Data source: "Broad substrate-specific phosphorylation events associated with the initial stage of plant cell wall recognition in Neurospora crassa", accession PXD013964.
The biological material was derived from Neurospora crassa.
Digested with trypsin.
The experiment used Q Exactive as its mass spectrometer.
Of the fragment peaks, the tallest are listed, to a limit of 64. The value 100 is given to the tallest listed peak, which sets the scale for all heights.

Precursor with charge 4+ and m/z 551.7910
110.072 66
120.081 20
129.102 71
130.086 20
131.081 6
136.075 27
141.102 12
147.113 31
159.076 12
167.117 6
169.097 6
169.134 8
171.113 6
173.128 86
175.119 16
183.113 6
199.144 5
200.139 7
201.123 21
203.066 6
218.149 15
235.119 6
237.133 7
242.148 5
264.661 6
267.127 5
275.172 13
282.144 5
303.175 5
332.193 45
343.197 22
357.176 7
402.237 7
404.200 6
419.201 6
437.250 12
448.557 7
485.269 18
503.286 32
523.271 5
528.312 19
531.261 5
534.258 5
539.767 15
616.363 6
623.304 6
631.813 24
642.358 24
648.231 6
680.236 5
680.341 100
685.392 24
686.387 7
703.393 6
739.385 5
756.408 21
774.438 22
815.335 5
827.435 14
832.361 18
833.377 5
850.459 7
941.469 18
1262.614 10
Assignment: KSSVTISAAPPSHNANGGPVGGAK 0.99
Elemental formula: C93H154N30O32
Calculated mass: 2203.1345 Da
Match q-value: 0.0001
From protein: MIF4G domain-containing protein (NCU07868, U9WGE0)
Position in protein: 92-115
Protein's organism: Neurospora crassa
Residues the ladder does not order: K1-V4, P11-S12, P19-V20
Peak assignments:
147.113,y1
218.149,y2
275.172,y3
332.193,y4
528.312,y6
264.661,y6(2+)
642.358,y8
756.408,y9
827.435,y10
941.469,y11
539.767,y12(2+)
1262.614,y14
631.813,y14(2+)
680.341,y15(2+)
402.237,b4
503.286,b5
616.363,b6
703.393,b7
774.438,b8
129.102,y1-H2O
130.086,y1-NH3
200.139,y2-H2O
201.123,y2-NH3
739.385,y9-NH3
531.261,y12-NH3(2+)
623.304,y14-NH3(2+)
485.269,b5-H2O
685.392,b7-H2O
343.197,b7-H2O(2+)
131.081,int SA-CO
141.102,int AP-CO
159.076,int SA
169.097,int AP
282.144,int PPS
419.201,int PPSH
110.072,imm H